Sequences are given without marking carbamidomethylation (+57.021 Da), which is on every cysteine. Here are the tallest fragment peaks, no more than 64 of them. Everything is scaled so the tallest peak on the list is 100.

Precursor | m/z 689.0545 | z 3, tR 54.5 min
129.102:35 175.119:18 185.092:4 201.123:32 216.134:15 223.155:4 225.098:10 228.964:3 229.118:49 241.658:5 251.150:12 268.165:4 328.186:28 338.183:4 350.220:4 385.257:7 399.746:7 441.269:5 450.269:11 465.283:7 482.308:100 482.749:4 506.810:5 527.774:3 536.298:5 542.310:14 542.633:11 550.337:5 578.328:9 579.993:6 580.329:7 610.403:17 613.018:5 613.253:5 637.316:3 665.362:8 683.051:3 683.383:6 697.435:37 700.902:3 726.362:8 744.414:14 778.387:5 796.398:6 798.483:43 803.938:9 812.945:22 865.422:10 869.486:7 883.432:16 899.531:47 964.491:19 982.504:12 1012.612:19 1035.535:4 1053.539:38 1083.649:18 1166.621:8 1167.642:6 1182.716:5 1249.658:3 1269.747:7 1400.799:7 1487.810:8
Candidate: DLVLHSMSVALTTSKPPLR (99%)
Modified residues: none
Precursor error: +0.7 ppm
Matched intensity: 88%
Observed mass: 2064.142 Da
Assignments:
* 175.119 = y1
* 385.257 = y3
* 482.308 = y4
* 241.658 = y4^2
* 610.403 = y5
* 697.435 = y6
* 798.483 = y7
* 399.746 = y7^2
* 899.531 = y8
* 450.269 = y8^2
* 1012.612 = y9
* 506.810 = y9^2
* 1083.649 = y10
* 1182.716 = y11
* 1269.747 = y12
* 1400.799 = y13
* 700.902 = y13^2
* 1487.810 = y14
* 744.414 = y14^2
* 812.945 = y15^2
* 869.486 = y16^2
* 579.993 = y16^3
* 613.018 = y17^3
* 229.118 = b2
* 328.186 = b3
* 441.269 = b4
* 578.328 = b5
* 665.362 = b6
* 796.398 = b7
* 883.432 = b8
* 982.504 = b9
* 1053.539 = b10
* 1166.621 = b11
* 465.283 = y4-17
* 803.938 = y15-18^2
* 778.387 = b7-18
* 865.422 = b8-18
* 964.491 = b9-18
* 482.749 = b9-18^2
* 1035.535 = b10-18
* 1249.658 = b12-18
* 201.123 = a2
* 550.337 = a5
* 683.051 = parent-18^3
* 683.383 = parent-17^3
* 216.134 = internal-SK
* 223.155 = internal-LH-28
* 225.098 = internal-HS
* 251.150 = internal-LH
* 338.183 = internal-LHS
* 350.220 = internal-VLH
* 580.329 = y16^3 isotope

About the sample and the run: Sample details: organism: Metallosphaera javensis; material: whole cells; treatment: none (host monoculture). Peptides were produced with trypsin as the protease. The measurements used Orbitrap Exploris 480 as the mass spectrometer and HCD for fragmentation.